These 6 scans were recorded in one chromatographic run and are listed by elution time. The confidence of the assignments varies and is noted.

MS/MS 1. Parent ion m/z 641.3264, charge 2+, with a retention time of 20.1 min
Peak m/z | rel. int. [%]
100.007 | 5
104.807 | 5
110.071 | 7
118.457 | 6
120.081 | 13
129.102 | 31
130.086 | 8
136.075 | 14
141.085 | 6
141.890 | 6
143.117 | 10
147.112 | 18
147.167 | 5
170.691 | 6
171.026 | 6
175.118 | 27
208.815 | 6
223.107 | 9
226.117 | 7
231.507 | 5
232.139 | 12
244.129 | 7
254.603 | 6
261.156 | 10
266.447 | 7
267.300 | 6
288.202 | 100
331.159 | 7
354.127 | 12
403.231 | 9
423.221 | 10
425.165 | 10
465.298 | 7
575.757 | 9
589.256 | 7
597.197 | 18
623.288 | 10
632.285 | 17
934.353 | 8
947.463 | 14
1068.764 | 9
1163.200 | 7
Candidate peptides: unknown

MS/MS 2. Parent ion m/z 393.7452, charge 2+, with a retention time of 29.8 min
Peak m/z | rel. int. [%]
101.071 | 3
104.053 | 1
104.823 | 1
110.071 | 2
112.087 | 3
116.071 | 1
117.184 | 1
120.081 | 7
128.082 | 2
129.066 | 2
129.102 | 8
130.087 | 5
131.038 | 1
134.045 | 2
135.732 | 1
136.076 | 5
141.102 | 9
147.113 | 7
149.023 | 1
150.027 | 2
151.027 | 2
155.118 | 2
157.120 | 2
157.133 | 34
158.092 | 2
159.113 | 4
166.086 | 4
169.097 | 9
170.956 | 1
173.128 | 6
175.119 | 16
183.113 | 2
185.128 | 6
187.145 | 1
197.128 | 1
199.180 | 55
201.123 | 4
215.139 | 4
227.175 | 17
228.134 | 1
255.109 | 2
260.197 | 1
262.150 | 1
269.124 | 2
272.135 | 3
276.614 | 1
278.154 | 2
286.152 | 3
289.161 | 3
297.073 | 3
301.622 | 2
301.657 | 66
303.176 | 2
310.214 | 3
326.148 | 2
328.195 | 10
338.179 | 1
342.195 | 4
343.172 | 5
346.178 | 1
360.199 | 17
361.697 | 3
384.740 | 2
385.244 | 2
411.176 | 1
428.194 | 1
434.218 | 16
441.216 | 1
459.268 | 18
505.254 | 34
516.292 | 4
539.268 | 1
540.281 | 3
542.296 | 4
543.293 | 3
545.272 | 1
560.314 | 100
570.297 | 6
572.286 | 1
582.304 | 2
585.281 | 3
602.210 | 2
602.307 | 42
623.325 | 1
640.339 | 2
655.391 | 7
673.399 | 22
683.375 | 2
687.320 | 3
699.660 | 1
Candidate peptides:
1) ILTVANR [0.98]
Fragment annotation: 560.314 [y5] | 199.180 [a2] | 673.399 [y6] | 459.268 [y4] | 360.199 [y3] | 227.175 [b2] | 175.119 [y1] | 328.195 [y6-H2O++] | 655.391 [y6-H2O] | 173.128 [internal-TV-CO] | 343.172 [y3-NH3] | 201.123 [internal-TV] | 215.139 [internal-LT] | 543.293 [y5-NH3] | 289.161 [y2] | 272.135 [y2-NH3] | 112.087 [immonium R-NH3] | 310.214 [b3-H2O] | 183.113 [internal-TV-H2O] | 158.092 [y1-NH3] | 385.244 [internal-LTVA] | 384.740 [precursor-H2O++] | 197.128 [internal-LT-H2O] | 187.145 [internal-LT-CO]

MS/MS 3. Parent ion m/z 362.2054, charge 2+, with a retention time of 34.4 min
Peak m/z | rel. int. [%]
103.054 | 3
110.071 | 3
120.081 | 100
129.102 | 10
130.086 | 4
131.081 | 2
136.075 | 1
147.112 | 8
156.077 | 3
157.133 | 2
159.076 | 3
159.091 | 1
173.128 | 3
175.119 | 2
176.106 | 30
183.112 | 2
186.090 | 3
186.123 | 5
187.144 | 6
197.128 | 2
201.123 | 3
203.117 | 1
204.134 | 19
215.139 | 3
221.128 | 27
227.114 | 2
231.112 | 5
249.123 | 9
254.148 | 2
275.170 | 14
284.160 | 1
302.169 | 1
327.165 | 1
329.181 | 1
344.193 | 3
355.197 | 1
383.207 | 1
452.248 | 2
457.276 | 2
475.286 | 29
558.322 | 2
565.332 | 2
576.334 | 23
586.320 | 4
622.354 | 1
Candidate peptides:
1) TGLGTFK [0.85]
2) FTISAGK [0.10]
Fragment annotation under the best match: 120.081 [immonium F] | 129.102 [y1-H2O] | 147.112 [y1] | 130.086 [y1-NH3] | 159.076 [b2] | 131.081 [a2] | 254.148 [b3-H2O] | 565.332 [y5] | 452.248 [y4] | 622.354 [y6] | 329.181 [b4]

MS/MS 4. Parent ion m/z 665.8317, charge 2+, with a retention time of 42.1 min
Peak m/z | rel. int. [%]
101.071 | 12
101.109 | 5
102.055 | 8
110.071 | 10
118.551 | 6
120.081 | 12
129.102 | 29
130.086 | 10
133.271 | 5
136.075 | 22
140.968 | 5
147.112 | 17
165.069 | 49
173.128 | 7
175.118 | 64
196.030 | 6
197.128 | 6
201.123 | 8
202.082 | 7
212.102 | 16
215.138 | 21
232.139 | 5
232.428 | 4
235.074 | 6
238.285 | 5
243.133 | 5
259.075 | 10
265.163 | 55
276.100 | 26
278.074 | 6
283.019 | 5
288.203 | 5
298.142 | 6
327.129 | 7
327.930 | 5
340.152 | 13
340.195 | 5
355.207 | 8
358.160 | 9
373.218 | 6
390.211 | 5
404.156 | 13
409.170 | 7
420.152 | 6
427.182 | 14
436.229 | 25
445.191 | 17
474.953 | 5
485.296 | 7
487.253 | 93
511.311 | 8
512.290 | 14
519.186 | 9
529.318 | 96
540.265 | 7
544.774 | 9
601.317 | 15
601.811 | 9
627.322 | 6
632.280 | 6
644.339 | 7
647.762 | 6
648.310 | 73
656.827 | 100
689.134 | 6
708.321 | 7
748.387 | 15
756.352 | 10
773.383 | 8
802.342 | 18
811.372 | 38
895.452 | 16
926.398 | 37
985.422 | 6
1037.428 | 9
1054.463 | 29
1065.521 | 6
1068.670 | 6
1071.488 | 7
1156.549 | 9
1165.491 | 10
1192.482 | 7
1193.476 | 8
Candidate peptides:
1) ELDSLEDPTRR [0.98]
Fragment annotation: 656.827 [precursor-H2O++] | 529.318 [y4] | 487.253 [y8++] | 175.118 [y1] | 215.138 [a2] | 802.342 [b7] | 445.191 [b4] | 601.317 [y10++] | 427.182 [b4-H2O] | 512.290 [y4-NH3] | 340.152 [b3-H2O] | 756.352 [y6-NH3] | 1156.549 [b10] | 358.160 [b3] | 544.774 [y9++] | 511.311 [y4-H2O] | 355.207 [internal-PTR] | 773.383 [y6] | 102.055 [a1] | 201.123 [internal-SL] | 173.128 [internal-SL-CO] | 540.265 [b5-H2O] | 644.339 [y5] | 1071.488 [y9-NH3] | 627.322 [y5-NH3] | 243.133 [b2]
Apparently also in the isolation window: M[Oxidation]QQDYPDNFR, 2+, precursor 665.28. Ions: 276.100 [b2] | 404.156 [b3] | 436.229 [y3] | 519.186 [b4] | 648.310 [y5] | 811.372 [y6] | 926.398 [y7]

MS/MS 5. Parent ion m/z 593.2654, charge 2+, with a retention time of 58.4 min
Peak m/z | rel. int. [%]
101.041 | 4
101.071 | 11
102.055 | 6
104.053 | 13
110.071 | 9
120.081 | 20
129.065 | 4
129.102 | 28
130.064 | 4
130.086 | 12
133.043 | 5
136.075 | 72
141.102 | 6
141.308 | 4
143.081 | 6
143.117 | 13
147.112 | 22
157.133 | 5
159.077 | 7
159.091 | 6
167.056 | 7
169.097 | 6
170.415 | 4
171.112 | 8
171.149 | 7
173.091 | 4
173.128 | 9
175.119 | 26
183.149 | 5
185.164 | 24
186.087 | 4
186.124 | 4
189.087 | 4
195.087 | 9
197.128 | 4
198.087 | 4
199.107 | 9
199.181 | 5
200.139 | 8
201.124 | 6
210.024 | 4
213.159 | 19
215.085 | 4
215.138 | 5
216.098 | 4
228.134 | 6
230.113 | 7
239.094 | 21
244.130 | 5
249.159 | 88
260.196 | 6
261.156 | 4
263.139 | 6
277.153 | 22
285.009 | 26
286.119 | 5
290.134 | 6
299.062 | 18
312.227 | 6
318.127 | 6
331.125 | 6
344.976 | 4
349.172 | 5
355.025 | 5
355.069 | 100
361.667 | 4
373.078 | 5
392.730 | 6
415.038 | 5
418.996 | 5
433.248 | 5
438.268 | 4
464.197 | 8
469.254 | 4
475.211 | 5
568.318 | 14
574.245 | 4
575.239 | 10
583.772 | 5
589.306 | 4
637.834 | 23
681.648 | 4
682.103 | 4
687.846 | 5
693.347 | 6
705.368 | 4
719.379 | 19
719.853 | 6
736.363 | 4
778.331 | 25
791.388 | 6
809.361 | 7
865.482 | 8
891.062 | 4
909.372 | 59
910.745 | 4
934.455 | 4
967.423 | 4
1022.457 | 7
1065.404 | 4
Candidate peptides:
1) YIMWQDSDK [0.95]
Fragment annotation: 249.159 [a2] | 136.075 [immonium Y] | 909.372 [y7] | 129.102 [y1-H2O] | 778.331 [y6] | 147.112 [y1] | 277.153 [b2] | 104.053 [immonium M] | 130.086 [y1-NH3] | 101.071 [immonium Q] | 464.197 [y4] | 1022.457 [y8] | 331.125 [internal-QDS] | 159.091 [immonium W] | 244.130 [y2-H2O] | 349.172 [y3] | 574.245 [y5-H2O]

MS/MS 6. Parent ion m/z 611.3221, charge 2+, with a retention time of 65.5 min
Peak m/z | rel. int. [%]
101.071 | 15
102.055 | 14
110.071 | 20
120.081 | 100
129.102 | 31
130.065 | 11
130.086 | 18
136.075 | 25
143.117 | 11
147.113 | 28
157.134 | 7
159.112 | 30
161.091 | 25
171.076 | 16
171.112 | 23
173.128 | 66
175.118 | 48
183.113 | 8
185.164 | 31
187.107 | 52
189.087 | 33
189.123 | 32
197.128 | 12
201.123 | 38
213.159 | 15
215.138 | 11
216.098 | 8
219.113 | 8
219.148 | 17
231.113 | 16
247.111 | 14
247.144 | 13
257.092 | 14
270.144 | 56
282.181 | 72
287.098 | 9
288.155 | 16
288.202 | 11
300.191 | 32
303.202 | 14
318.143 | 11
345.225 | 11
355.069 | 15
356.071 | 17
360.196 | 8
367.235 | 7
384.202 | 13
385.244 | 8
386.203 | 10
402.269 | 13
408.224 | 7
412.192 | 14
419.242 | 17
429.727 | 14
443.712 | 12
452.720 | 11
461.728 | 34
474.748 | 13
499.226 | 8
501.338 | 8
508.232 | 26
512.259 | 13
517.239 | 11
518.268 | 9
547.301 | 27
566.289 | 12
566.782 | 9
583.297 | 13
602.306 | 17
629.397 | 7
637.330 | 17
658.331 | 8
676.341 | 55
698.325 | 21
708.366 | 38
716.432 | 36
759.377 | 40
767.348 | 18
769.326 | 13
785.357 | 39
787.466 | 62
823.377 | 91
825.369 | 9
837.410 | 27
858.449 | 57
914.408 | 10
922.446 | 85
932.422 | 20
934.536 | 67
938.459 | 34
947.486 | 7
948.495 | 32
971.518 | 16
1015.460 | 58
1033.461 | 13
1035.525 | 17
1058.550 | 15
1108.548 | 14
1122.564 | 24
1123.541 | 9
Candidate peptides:
1) VSIVM[Oxidation]EQMLR [0.99]
Fragment annotation: 823.377 [y6] | 922.446 [y7] | 282.181 [b3-H2O] | 858.449 [y7-CH4SO] | 676.341 [y5] | 187.107 [b2] | 175.118 [y1] | 759.377 [y6-CH4SO] | 461.728 [y7++] | 300.191 [b3] | 159.112 [a2] | 547.301 [y4] | 1122.564 [y9] | 419.242 [y3] | 1035.525 [y8] | 101.071 [immonium Q] | 102.055 [immonium E] | 412.192 [y6++] | 429.727 [y7-CH4SO++] | 452.720 [y7-H2O++] | 288.202 [y2] | 518.268 [y8++] | 658.331 [y5-H2O] | 360.196 [internal-IVM[Oxidation]]
Apparently also in the isolation window: FVHGAADSFTVA, 2+, precursor 611.30. Ions: 189.123 [y2] | 247.144 [b2] | 384.202 [b3] | 512.259 [b5] | 583.297 [b6] | 698.325 [b7] | 785.357 [b8] | 932.422 [b9]

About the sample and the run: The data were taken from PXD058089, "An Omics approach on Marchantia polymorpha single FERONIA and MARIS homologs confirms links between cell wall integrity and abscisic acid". The biological material was derived from Marchantia polymorpha. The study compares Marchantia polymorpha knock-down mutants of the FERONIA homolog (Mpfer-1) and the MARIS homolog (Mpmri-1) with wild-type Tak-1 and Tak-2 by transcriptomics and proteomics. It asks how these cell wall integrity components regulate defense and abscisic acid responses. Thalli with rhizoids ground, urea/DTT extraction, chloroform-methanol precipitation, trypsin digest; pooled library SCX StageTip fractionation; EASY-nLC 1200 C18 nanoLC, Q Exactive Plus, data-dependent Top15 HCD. Experimental condition: run type: fraction series; material: thallus with rhizoids; pooled conditions: Tak-1, Tak-2, Mpfer-1, Mpmri-1; extract: strong cation exchange fractionation; fraction: SCX fraction 7. For digestion, trypsin was used. Instrument: Q Exactive Plus; fragmentation: HCD.